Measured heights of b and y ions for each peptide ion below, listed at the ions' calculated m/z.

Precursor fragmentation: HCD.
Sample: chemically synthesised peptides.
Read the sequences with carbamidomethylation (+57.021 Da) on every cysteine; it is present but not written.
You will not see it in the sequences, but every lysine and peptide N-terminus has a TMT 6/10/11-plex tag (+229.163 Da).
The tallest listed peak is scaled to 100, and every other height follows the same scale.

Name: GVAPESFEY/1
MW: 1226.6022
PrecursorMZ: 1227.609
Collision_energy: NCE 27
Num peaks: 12
287.192 6 b1
311.124 1 y2
386.260 33 b2
457.297 100 b3
554.350 3 b4
683.393 39 b5
770.425 30 b6
771.320 36 y6
842.357 17 y7
917.493 38 b7
941.425 1 y8
1046.536 74 b8

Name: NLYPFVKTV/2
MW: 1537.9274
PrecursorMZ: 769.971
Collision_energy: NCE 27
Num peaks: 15
344.213 26 b1
457.297 49 b2
460.294 2 y6(2+)
541.826 2 y7(2+)
576.392 13 y3
620.361 100 b3
660.908 46 b7(2+)
675.460 4 y4
711.431 38 b8(2+)
822.529 3 y5
864.482 4 b5
919.581 79 y6
963.550 7 b6
1082.645 23 y7
1195.729 9 y8

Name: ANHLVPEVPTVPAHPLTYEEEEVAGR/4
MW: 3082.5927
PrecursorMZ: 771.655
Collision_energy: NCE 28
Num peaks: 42
175.119 2 y1
232.140 2 y2
276.658 40 b3(2+)
303.178 1 y3
333.200 100 b4(2+)
382.734 82 b5(2+)
402.246 3 y4
415.250 4 b2
431.261 1 b6(2+)
495.782 19 b7(2+)
545.316 15 b8(2+)
552.309 44 b3
564.653 2 b14(3+)
644.367 1 b10(2+)
660.331 4 y6
665.393 29 b4
665.665 8 y18(3+)
693.901 1 b11(2+)
696.836 13 y12(2+)
698.688 1 y19(3+)
764.462 99 b5
774.053 33 y21(3+)
777.946 2 b13(2+)
789.374 2 y7
807.076 3 y22(3+)
846.475 2 b14(2+)
849.410 29 y15(2+)
898.944 5 y16(2+)
918.416 2 y8
928.471 6 y25(3+)
949.468 4 y17(2+)
990.557 2 b7
997.995 94 y18(2+)
1047.529 10 y19(2+)
1081.480 3 y9
1089.625 5 b8
1112.050 4 y20(2+)
1160.576 57 y21(2+)
1182.527 5 y10
1210.111 3 y22(2+)
1392.664 19 y12
1697.813 6 y15

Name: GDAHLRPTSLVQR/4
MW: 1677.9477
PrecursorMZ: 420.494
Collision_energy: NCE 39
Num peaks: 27
175.119 77 y1
201.627 2 y3(2+)
258.169 3 y4(2+)
287.192 15 b1
293.838 2 b6(3+)
303.178 42 y2
305.661 12 b4(2+)
326.189 2 b7(3+)
359.872 4 b8(3+)
400.735 4 y7(2+)
402.219 100 b2
402.907 14 y10(3+)
426.586 3 y11(3+)
440.254 16 b6(2+)
473.256 45 b3
478.785 16 y8(2+)
515.330 19 y4
535.327 56 y9(2+)
539.304 6 b8(2+)
582.820 21 b9(2+)
602.362 12 y5
603.857 10 y10(2+)
610.315 10 b4
639.362 7 b10(2+)
703.410 6 y6
723.399 3 b5
800.462 19 y7

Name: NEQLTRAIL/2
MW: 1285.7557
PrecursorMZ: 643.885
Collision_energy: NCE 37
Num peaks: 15
132.102 6 y1
245.186 10 y2
316.223 11 y3
344.213 31 b1
473.256 37 b2
486.277 100 b6(2+)
521.796 46 b7(2+)
578.338 50 b8(2+)
601.314 57 b3
686.456 11 y6
714.398 53 b4
814.515 26 y7
815.446 16 b5
943.557 16 y8
971.547 2 b6

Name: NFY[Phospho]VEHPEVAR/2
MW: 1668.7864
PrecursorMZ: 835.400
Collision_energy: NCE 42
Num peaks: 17
175.119 100 y1
246.156 22 y2
344.213 100 b1
345.224 51 y3
474.267 10 y4
491.282 63 b2
550.244 24 b6(2+)
571.320 97 y5
663.292 13 b8(2+)
663.798 9 y10(2+)
708.379 70 y6
734.311 49 b3
833.380 35 b4
837.421 20 y7
936.490 17 y8
962.422 51 b5
1495.682 5 b10

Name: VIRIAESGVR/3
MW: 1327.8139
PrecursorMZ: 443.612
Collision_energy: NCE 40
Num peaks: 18
175.119 100 y1
274.187 4 y2
299.716 28 b3(2+)
329.239 69 b1
331.209 14 y3
356.258 2 b4(2+)
391.776 7 b5(2+)
418.241 74 y4
442.323 42 b2
456.297 21 b6(2+)
499.813 21 b7(2+)
500.799 19 y9(2+)
528.324 57 b8(2+)
547.283 39 y5
577.858 14 b9(2+)
618.321 65 y6
731.405 31 y7
1055.641 4 b8

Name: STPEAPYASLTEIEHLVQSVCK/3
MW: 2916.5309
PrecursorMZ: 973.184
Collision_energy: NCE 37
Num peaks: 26
317.202 16 b1
376.276 49 y1
418.250 33 b2
536.306 50 y2
600.342 10 y8(2+)
635.375 22 y3
644.345 32 b4
715.382 100 b5
722.407 60 y4
812.435 5 b6
850.465 61 y5
928.467 22 b15(2+)
949.534 79 y6
975.498 22 b7
985.009 8 b16(2+)
1034.544 7 b17(2+)
1046.536 25 b8
1062.618 40 y7
1133.568 24 b9
1199.677 18 y8
1246.652 8 b10
1328.719 9 y9
1347.699 5 b11
1441.803 6 y10
1589.826 6 b13
1718.869 11 b14

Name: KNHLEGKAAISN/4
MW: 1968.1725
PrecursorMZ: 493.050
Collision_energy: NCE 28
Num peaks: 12
133.061 22 y1
220.093 23 y2
317.876 2 b4(3+)
333.177 2 y3
360.890 4 b5(3+)
419.769 8 b3(2+)
476.311 4 b4(2+)
498.983 7 b7(3+)
522.663 12 b8(3+)
546.342 75 b9(3+)
584.036 100 b10(3+)
613.047 51 b11(3+)

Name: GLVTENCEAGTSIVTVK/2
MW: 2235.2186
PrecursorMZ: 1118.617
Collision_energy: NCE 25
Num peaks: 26
287.192 7 b1
376.276 100 y1
400.276 26 b2
475.344 28 y2
499.344 51 b3
576.392 71 y3
600.392 21 b4
675.460 35 y4
729.434 32 b5
788.544 9 y5
843.477 13 b6
875.576 15 y6
975.524 4 y16(2+)
976.624 6 y7
1003.508 9 b7
1033.646 24 y8
1104.683 18 y9
1132.551 23 b8
1203.588 21 b9
1233.725 5 y10
1260.609 5 b10
1361.657 6 b11
1393.756 6 y11
1448.689 3 b12
1507.799 8 y12
1737.889 5 y14

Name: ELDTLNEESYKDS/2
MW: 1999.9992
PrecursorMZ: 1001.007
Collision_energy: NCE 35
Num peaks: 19
359.213 57 b1
472.297 24 b2
578.335 24 y3
587.324 100 b3
688.371 32 b4
741.398 17 y4
801.456 23 b5
828.430 26 y5
890.972 8 b11(2+)
915.498 12 b6
948.486 39 b12(2+)
957.473 19 y6
1044.541 13 b7
1086.515 12 y7
1173.584 14 b8
1200.558 16 y8
1260.616 7 b9
1313.642 9 y9
1414.690 17 y10

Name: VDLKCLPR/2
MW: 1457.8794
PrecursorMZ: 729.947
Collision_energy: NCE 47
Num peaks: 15
175.119 36 y1
272.172 46 y2
329.239 25 b1
385.256 15 y3
444.266 100 b2
457.807 11 b4(2+)
508.318 9 y6(2+)
537.823 13 b5(2+)
545.286 10 y4
557.350 22 b3
594.365 3 b6(2+)
902.544 5 y5
914.608 5 b4
1015.628 21 y6
1130.655 4 y7

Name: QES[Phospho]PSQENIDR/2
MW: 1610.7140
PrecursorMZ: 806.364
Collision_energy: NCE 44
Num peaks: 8
175.119 100 y1
290.146 9 y2
358.229 47 b1
403.230 7 y3
487.271 28 b2
517.273 19 y4
646.315 7 y5
958.459 15 y8